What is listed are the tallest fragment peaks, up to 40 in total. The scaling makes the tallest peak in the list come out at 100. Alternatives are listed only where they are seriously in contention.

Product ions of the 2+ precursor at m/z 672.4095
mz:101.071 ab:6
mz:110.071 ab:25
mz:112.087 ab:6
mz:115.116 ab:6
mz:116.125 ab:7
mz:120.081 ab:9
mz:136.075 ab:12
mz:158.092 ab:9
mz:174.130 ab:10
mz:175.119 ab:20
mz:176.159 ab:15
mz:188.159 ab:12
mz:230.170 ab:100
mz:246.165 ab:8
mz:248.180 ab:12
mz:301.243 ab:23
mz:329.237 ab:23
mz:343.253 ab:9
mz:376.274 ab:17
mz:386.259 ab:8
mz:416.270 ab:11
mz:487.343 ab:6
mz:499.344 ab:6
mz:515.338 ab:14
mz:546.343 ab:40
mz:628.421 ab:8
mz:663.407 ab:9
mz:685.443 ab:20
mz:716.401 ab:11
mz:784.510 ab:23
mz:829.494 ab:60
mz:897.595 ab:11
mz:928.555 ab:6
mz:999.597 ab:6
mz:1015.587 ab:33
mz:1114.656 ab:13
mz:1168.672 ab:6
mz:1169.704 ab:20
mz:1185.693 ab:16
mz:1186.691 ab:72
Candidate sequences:
1. [+229.1629]-VSVIGVIQGSR | 0.90
Mods: a TMT 6/10/11-plex tag on the N-terminus
Molecular formula: C56[13C]4H107N16[15N]O17
Precursor mass error: -6.8 ppm
Matched intensity: 58%
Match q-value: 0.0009
Measured neutral mass: 1342.804 Da
Stretches of unproven order: Q8-S10
Peaks accounted for:
175.119	y1
716.401	y7
829.494	y8
928.555	y9
1015.587	y10
329.237	b1
416.270	b2
515.338	b3
628.421	b4
685.443	b5
784.510	b6
897.595	b7
1169.704	b10
158.092	y1-NH3
301.243	a1
487.343	a3
663.407	precursor-H2O++
101.071	immonium Q
112.087	immonium R-NH3
230.170	intact tag

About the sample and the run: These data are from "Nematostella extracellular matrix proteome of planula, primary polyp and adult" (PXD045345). The sample derives from Nematostella vectensis. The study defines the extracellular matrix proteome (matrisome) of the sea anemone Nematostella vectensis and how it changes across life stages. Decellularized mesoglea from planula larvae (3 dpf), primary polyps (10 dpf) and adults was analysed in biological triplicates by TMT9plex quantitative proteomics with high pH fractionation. The sample: material: decellularized mesoglea (extracellular matrix). enzyme=trypsin. Source instrument: Q Exactive.